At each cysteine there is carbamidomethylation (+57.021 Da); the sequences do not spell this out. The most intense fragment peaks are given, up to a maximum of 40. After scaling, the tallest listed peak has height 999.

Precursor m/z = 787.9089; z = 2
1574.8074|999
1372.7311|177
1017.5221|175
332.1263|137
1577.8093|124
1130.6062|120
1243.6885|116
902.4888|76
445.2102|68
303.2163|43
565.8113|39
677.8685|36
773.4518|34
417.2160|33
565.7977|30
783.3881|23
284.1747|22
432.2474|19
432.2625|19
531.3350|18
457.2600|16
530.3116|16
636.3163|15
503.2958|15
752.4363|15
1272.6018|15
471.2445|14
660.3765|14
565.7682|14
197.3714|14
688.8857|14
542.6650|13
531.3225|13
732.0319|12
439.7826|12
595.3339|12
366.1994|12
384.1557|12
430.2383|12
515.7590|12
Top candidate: AMEIIDELEVEKR
ID confidence: 0.99
PTMs: none
Monoisotopic mass: 1573.8022 Da
Error: +0.7 ppm
Intensity explained: 83%
Bonds covered: 10 of 12
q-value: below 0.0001
Protein's organism: Caulobacter vibrioides
Measured neutral mass: 1573.803 Da
Matched peaks:
1574.8074|999 p
1372.7311|177 y11
1017.5221|175 y8
332.1263|137 b3
1577.8093|124 unknown
1130.6062|120 y9
1243.6885|116 y10
902.4888|76 y7
445.2102|68 b4
303.2163|43 y2
565.8113|39 y9++
677.8685|36 y11-H2O++
773.4518|34 y6
417.2160|33 a4
565.7977|30 unknown
783.3881|23 unknown
284.1747|22 unknown
432.2474|19 unknown
432.2625|19 y3
531.3350|18 unknown
457.2600|16 unknown
530.3116|16 unknown
636.3163|15 unknown
503.2958|15 unknown
752.4363|15 unknown
1272.6018|15 b11
471.2445|14 internal EIID
660.3765|14 y5
565.7682|14 unknown
197.3714|14 unknown
688.8857|14 unknown
542.6650|13 unknown
531.3225|13 y4
732.0319|12 unknown
439.7826|12 unknown
595.3339|12 unknown
366.1994|12 unknown
384.1557|12 unknown
430.2383|12 unknown
515.7590|12 unknown

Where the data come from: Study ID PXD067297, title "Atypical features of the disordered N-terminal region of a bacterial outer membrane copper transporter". The biological source of the sample is Caulobacter vibrioides NA1000. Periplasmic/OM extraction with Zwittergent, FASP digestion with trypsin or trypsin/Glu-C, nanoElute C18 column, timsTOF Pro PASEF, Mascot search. Recorded for this sample: strain: NA1000; medium: PYE. The digesting enzyme was trypsin. Mass spectrometer used: timsTOF Pro.